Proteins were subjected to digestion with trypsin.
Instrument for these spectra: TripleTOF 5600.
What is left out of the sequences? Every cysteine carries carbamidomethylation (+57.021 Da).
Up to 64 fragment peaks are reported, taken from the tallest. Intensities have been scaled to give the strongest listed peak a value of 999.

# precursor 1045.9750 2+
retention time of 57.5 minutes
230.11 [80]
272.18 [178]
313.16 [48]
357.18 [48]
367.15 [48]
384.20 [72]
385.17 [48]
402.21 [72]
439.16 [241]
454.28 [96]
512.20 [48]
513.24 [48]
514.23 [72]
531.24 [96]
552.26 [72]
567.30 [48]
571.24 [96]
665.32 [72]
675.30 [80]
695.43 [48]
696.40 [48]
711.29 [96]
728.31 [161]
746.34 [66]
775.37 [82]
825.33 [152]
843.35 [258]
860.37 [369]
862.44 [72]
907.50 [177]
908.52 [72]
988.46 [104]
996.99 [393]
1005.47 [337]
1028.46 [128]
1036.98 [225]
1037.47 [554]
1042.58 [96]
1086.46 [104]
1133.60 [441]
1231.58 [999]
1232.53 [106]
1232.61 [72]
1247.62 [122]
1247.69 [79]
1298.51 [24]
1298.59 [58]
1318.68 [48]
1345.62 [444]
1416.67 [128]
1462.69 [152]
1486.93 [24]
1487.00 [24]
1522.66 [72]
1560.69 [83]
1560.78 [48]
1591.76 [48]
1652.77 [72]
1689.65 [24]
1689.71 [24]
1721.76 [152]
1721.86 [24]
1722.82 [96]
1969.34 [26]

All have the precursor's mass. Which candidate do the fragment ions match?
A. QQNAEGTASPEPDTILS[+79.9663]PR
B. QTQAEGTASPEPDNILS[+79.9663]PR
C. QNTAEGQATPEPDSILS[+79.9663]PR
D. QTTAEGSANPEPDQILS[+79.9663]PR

(D)
Matched b and y ions stand at 5 for A, 5 for B, 4 for C and 17 for D.

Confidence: high, 99%
Peak assignments:
b2: 230.11
y2: 272.18
b3-H2O: 313.16
DQI internal: 357.18
b4-NH3: 385.17
b4: 402.21
y3: 439.16
y4-H3PO4: 454.28
b5-H2O: 513.24
b5: 531.24
y4: 552.26
y10-H3PO4 2+: 567.30
b6-NH3: 571.24
b7: 675.30
y6-H3PO4: 695.43
b8-H2O: 728.31
b8: 746.34
y6-H2O: 775.37
b9-NH3: 843.35
b9: 860.37
y8-H3PO4: 907.50
y8-NH3: 988.46
prec-H3PO4 2+: 996.99
y8: 1005.47
prec-H2O 2+: 1036.98
prec-NH3 2+: 1037.47
b11: 1086.46
y10-H3PO4: 1133.60
y10: 1231.58
y11-H3PO4: 1247.62
y12-H3PO4: 1318.68
y11: 1345.62
y12: 1416.67
b15-NH3: 1522.66
y14: 1560.69
y15-H3PO4: 1591.76
b16: 1652.77
y15: 1689.71